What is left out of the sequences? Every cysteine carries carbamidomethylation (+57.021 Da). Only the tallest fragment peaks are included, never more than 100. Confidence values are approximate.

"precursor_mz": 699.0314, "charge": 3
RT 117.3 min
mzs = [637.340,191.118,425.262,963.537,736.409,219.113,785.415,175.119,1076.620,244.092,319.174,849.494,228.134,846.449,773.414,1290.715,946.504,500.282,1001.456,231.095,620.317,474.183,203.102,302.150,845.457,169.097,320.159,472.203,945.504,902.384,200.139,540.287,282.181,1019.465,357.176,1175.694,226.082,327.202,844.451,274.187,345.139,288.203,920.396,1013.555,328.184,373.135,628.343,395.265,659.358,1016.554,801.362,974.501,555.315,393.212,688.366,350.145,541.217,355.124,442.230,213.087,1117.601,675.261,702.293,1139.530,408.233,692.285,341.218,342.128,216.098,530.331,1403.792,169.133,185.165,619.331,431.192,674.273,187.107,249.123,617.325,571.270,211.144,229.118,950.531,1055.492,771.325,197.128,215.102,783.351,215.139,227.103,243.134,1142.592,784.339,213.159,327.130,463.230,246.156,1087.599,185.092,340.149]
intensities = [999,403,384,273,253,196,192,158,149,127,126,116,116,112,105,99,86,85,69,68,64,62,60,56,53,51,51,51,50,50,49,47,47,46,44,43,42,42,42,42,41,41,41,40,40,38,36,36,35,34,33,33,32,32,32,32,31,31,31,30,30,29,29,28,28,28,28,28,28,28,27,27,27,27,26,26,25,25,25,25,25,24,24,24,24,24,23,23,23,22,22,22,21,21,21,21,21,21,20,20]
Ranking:
1) AFTENEIDVINLVPDHLR | confident
Error: -1.0 ppm
Bonds covered: 14 of 17
Source protein: Valine--tRNA ligase (valS, Q5LP30)
Organism: Ruegeria pomeroyi
Precursor neutral mass: 2094.072 Da
Order not shown by the fragments: A1-F2, E4-E6
Annotation:
- 169.133: internal VP-28
- 175.119: y1
- 185.092: internal PD-28
- 185.165: internal VI-28
- 187.107: internal DV-28
- 191.118: a2
- 197.128: internal VP
- 200.139: internal IN-28
- 203.102: internal TE-28
- 213.087: internal PD
- 213.159: internal VI
- 215.102: internal DV
- 215.139: internal EI-28
- 216.098: internal EN-28
- 219.113: b2
- 226.082: internal EN-18
- 228.134: internal IN
- 229.118: internal ID
- 231.095: internal TE
- 243.134: internal EI
- 244.092: internal EN
- 249.123: internal FT
- 288.203: y2
- 302.150: b3-18
- 319.174: y5(2+)
- 320.159: b3
- 327.130: internal TEN-18
- 327.202: internal VIN
- 328.184: internal IDV
- 341.218: internal INL
- 345.139: internal TEN
- 350.145: internal PDH
- 355.124: internal ENE-18
- 357.176: internal NEI
- 373.135: internal ENE
- 408.233: y3-17
- 425.262: y3
- 431.192: b4-18
- 442.230: internal DVIN
- 463.230: internal PDHL
- 472.203: internal NEID
- 474.183: internal TENE
- 540.287: y4
- 619.331: y5-18
- 620.317: y5-17
- 637.340: y5
- 674.273: b6-18
- 675.261: b6-17
- 692.285: b6
- 736.409: y6
- 849.494: y7
- 902.384: b8-18
- 920.396: b8
- 946.504: y8-17
- 963.537: y8
- 1001.456: b9-18
- 1019.465: b9
- 1076.620: y9
- 1175.694: y10
- 1290.715: y11
- 1403.792: y12
Probably co-isolated: APLIIEAANGPVTAGADEILR [z=3] - b2 169.097, b3 282.181, b4 395.265, y4 530.331, y7 773.414, y8 844.451, y9 945.504, b10 950.531

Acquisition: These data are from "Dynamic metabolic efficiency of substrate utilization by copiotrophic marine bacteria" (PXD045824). The study covers Alteromonas macleodii and Ruegeria pomeroyi DSS-3. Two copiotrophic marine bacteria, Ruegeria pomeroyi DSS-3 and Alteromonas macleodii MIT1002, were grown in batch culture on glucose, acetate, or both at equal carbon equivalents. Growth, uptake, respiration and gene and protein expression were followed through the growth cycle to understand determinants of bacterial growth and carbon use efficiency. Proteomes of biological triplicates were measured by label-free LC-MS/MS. Sample details: strain: DSS-3; material: cells; medium: glucose + acetate. The proteins were cleaved with trypsin. Spectra from Orbitrap Fusion.